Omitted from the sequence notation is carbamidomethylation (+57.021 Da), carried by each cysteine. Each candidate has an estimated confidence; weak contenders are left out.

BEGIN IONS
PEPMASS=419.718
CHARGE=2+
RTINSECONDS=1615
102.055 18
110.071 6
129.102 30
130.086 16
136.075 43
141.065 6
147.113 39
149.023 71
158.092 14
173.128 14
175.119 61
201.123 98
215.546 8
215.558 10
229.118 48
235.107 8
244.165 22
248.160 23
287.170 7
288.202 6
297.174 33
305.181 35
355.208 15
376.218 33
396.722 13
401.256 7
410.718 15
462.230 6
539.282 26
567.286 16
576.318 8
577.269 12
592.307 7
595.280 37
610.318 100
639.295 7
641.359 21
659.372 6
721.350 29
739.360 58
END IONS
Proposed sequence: VEAYAGTK 99%
PTMs: none; Elemental formula: C37H59N9O13; Backbone bonds with an ion: 7 of 7; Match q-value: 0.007; Order taken from the database: none
Fragment annotation: {"147.113": "y1", "248.160": "y2", "305.181": "y3", "376.218": "y4", "539.282": "y5", "610.318": "y6", "739.360": "y7", "229.118": "b2", "129.102": "y1-H2O", "130.086": "y1-NH3", "287.170": "y3-H2O", "592.307": "y6-H2O", "721.350": "y7-H2O", "201.123": "a2", "235.107": "AY internal", "102.055": "immonium E", "136.075": "immonium Y"}

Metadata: Proteolytic enzyme: trypsin. Data were collected on Q Exactive HF.